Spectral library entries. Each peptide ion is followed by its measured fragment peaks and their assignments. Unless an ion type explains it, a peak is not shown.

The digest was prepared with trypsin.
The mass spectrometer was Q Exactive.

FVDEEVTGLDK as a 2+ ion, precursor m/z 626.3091
<pre>
peak(120.081, 10000) imm(F)
peak(129.102, 579) y1-H2O
peak(130.086, 358) y1-NH3
peak(147.113, 506) y1
peak(201.123, 129) int. VT
peak(215.103, 143) int. VD
peak(217.081, 354) int. DE-CO
peak(219.149, 7539) a2
peak(245.076, 668) int. DE
peak(247.144, 1188) b2
peak(262.139, 1003) y2
peak(362.170, 570) b3
peak(374.118, 1232) int. DEE
peak(375.225, 521) y3
peak(387.186, 594) int. EVTG
peak(432.245, 1510) y4
peak(473.188, 413) int. VDEE
peak(533.293, 1997) y5
peak(632.362, 1096) y6
peak(743.393, 157) y7-H2O
peak(761.407, 885) y7
peak(872.435, 152) y8-H2O
peak(890.447, 1022) y8
peak(987.457, 269) y9-H2O
peak(988.448, 319) y9-NH3
peak(1005.472, 4458) y9
</pre>
Posterior probability: 99%

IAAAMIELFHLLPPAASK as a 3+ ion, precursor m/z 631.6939
<pre>
peak(104.053, 883) imm(M)
peak(110.072, 2010) imm(H)
peak(115.087, 626) int. AA-CO
peak(120.081, 3984) imm(F)
peak(129.102, 2449) y1-H2O
peak(130.087, 521) y1-NH3
peak(143.082, 590) int. AA
peak(147.113, 1523) y1
peak(157.134, 4761) a2
peak(185.129, 6499) b2
peak(214.120, 553) int. AAA
peak(234.145, 1392) y2
peak(243.133, 651) int. IE
peak(256.167, 2076) b3
peak(274.122, 695) int. AAM
peak(305.181, 447) y3
peak(337.189, 825) int. PPAA
peak(364.234, 461) int. HLL
peak(473.270, 547) y5
peak(552.317, 602) y6-H2O
peak(570.324, 10000) y6
peak(683.410, 1431) y7
peak(796.499, 580) y8
peak(933.550, 818) y9
peak(1080.629, 518) y10
peak(1210.675, 552) b11
</pre>
Posterior probability: 99%

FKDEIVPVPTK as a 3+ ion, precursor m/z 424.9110
<pre>
peak(120.081, 8340) imm(F)
peak(129.102, 3699) y1-H2O
peak(130.086, 1962) y1-NH3
peak(147.113, 2930) y1
peak(169.133, 1692) int. VP-CO
peak(171.113, 709) int. PT-CO
peak(181.097, 147) int. PT-H2O
peak(197.128, 989) int. VP
peak(199.107, 1078) int. PT
peak(230.151, 189) y2-H2O
peak(244.129, 197) int. KD
peak(245.077, 866) int. DE
peak(248.160, 1433) y2
peak(271.171, 536) y5^2+
peak(276.172, 614) b2
peak(327.203, 1039) y3-H2O
peak(345.213, 10000) y3
peak(358.161, 719) int. DEI
peak(391.197, 556) b3
peak(444.283, 581) y4
peak(486.258, 419) int. KDEI
peak(513.285, 913) b9^2+
peak(520.240, 980) b4
peak(541.334, 2681) y5
peak(563.808, 980) b10^2+
peak(605.332, 641) a5
peak(615.313, 471) b5-H2O
peak(633.321, 1647) b5
peak(732.391, 165) b6
</pre>
Posterior probability: 99%

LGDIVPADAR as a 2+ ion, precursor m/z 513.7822
<pre>
peak(171.113, 842) b2
peak(175.119, 851) y1
peak(185.165, 478) int. IV-CO
peak(201.123, 861) int. DI-CO
peak(213.160, 684) int. IV
peak(229.120, 474) int. DI
peak(246.156, 5981) y2
peak(258.144, 181) a3
peak(265.141, 487) y5^2+
peak(284.124, 393) int. PAD
peak(286.139, 6060) b3
peak(314.672, 106) y6^2+
peak(355.160, 136) int. PADA
peak(361.184, 107) y3
peak(371.228, 2231) a4
peak(385.208, 1361) int. GDIV
peak(399.225, 814) b4
peak(432.222, 137) y4
peak(498.290, 108) b5
peak(529.273, 10000) y5
peak(628.342, 3760) y6
peak(741.419, 1078) y7
peak(856.454, 941) y8
peak(913.472, 1738) y9
</pre>
Posterior probability: 99%

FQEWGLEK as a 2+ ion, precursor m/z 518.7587
<pre>
peak(120.081, 10000) imm(F)
peak(129.102, 1113) y1-H2O
peak(130.086, 453) y1-NH3
peak(147.113, 837) y1
peak(159.092, 485) imm(W)
peak(258.145, 797) y2-H2O
peak(259.108, 684) b2-NH3
peak(276.132, 587) b2
peak(276.156, 583) y2
peak(300.156, 538) int. GLE
peak(355.138, 153) int. EWG-H2O
peak(373.152, 365) int. EWG
peak(389.237, 164) y3
peak(436.215, 332) y7-H2O^2+
peak(446.266, 958) y4
peak(486.234, 146) int. EWGL
peak(632.342, 983) y5
peak(743.370, 553) y6-H2O
peak(761.382, 1622) y6
peak(872.415, 1310) y7-NH3
peak(889.437, 393) y7
</pre>
Posterior probability: 99%